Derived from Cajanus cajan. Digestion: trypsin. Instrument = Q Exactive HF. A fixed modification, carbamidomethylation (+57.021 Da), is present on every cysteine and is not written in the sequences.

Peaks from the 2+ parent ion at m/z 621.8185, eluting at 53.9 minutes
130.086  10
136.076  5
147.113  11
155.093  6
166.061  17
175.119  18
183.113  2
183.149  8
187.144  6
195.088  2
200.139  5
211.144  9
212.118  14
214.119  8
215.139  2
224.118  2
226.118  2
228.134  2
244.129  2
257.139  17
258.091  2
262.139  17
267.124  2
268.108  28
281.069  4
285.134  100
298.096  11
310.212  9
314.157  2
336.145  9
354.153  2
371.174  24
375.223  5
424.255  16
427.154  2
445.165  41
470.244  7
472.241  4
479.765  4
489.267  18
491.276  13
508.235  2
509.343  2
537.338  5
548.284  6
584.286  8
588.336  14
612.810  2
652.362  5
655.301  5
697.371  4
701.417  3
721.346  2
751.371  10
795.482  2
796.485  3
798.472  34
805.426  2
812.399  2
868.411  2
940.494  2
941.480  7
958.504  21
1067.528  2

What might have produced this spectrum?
{"FHCPIVNIDK": 0.99}

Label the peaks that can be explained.
285.134 b2
445.165 b3
798.472 y7
371.174 internal CPI
958.504 y8
489.267 y4
257.139 a2
262.139 y2
424.255 internal PIVN
588.336 y5
298.096 internal HC
147.113 y1
130.086 y1-NH3
211.144 internal PI
310.212 internal PIV
183.149 internal PI-CO
214.119 internal VN
470.244 internal CPIV
941.480 y8-NH3
548.284 y9^2
200.139 internal NI-CO
537.338 internal PIVNI
375.223 y3
652.362 internal PIVNID
655.301 b5
472.241 y4-NH3
701.417 y6
868.411 b7
228.134 internal NI
940.494 y8-H2O
612.810 prec-H2O^2
244.129 y2-H2O
267.124 b2-H2O
508.235 internal HCPI
427.154 b3-H2O
258.091 internal CP

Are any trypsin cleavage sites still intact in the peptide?
None were missed.

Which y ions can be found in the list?
y1, y2, y3, y4, y5, y6, y7, y8 and y9.

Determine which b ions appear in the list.
b2, b3, b5 and b7.